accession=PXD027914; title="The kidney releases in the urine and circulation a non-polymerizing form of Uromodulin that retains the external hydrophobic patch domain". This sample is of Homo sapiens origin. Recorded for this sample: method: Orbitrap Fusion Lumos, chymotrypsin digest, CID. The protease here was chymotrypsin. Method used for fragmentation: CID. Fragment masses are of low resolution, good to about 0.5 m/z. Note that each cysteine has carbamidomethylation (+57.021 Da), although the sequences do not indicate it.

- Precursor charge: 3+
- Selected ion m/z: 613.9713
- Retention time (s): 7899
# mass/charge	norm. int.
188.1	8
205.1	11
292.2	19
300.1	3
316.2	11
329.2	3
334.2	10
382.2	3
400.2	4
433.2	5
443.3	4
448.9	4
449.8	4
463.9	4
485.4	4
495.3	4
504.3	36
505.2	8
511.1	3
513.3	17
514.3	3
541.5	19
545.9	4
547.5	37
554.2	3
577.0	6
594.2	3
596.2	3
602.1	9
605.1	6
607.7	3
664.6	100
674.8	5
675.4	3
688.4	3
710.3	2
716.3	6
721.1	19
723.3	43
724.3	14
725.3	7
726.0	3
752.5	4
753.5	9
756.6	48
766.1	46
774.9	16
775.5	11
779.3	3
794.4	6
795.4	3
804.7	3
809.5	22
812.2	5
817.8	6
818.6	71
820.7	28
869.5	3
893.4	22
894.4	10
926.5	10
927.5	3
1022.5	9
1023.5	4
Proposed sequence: CLVKDYFPEPVTVSW
Posterior probability: 99%
Mods: only the fixed ones; Theoretical neutral mass: 1838.8913 Da; Mass error: +0.4 ppm; Share of listed intensity explained: 27%; Precursor neutral mass: 1838.892 Da; Peptide ends: one end was not made by the enzyme
Ion assignments:
mz,ion
205.1,y(1)
292.2,y(2)
463.9,b(7)^2+
577.0,b(9)^2+
688.4,y(6)
766.1,b(13)-H2O^2+
774.9,b(13)^2+ or y(13)-H2O^2+
779.3,b(6)
809.5,b(14)-H2O^2+
818.6,b(14)^2+
926.5,b(7)
927.5,b(7) M+1